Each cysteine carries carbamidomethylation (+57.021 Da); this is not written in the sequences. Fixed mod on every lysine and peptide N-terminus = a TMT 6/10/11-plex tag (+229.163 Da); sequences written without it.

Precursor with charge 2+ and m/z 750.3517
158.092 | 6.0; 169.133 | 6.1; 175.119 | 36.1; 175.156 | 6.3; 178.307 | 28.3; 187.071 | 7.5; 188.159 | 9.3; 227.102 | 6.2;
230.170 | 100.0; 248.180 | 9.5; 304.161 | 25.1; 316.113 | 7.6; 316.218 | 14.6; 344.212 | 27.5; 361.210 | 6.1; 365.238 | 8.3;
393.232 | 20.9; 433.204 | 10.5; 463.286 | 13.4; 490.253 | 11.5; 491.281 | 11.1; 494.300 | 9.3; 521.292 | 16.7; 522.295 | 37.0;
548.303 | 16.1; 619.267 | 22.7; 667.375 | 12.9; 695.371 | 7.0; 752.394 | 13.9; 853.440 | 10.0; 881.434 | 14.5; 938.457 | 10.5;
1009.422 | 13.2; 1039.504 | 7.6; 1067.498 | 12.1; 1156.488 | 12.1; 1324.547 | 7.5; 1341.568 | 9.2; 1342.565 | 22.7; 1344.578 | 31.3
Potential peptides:
* NFGFGEGEEER (99%)
PTMs: only the fixed ones
Monoisotopic mass: 1498.6891 Da
Precursor mass error: -0.2 ppm
Bonds covered: 10 of 10
Protein match: Solute carrier family 13 member 2 (Slc13a2, Q9ES88)
Residues: 292-302
Species: Mus musculus
Peak labels: 158.092 y1-17, 175.119 y1, 187.071 internal GE, 230.170 whole tag, 304.161 y2, 316.113 internal EGE, 316.218 a1, 344.212 b1, 433.204 y3, 463.286 a2, 491.281 b2, 548.303 b3, 619.267 y5, 667.375 a4, 695.371 b4, 752.394 b5, 853.440 a6, 881.434 b6, 938.457 b7, 1009.422 y9, 1039.504 a8, 1067.498 b8, 1156.488 y10

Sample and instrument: Source organism: Mus musculus. Conditions of this sample: material: jejunal tissue. Enzyme: trypsin. Tandem mass spectra were obtained on Orbitrap Fusion Lumos by means of HCD fragmentation.